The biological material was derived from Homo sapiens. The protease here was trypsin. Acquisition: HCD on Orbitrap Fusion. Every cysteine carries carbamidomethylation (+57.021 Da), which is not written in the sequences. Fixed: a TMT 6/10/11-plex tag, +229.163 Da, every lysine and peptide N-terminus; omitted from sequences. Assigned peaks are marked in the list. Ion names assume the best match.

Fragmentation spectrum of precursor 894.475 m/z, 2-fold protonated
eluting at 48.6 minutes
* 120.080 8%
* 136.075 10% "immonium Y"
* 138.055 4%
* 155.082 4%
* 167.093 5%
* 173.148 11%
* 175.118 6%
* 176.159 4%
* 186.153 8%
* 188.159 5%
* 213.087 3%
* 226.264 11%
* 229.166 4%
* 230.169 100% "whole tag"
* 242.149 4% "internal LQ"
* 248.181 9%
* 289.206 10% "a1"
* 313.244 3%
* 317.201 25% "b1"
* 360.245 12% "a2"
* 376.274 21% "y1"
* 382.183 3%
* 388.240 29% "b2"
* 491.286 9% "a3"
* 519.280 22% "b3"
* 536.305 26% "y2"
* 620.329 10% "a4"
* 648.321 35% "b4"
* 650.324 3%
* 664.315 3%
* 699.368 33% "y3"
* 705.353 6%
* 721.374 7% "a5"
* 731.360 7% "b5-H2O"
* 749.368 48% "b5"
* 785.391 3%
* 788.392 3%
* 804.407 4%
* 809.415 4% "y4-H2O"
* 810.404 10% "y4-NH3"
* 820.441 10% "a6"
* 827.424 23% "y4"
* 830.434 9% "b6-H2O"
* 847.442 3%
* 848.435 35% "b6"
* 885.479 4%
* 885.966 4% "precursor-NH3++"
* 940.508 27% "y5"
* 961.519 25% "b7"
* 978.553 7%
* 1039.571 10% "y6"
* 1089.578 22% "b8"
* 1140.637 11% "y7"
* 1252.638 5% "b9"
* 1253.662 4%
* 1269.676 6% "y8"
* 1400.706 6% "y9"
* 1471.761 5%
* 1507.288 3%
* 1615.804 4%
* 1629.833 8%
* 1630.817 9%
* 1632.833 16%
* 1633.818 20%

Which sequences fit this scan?
SAMETVLQYCK, 0.99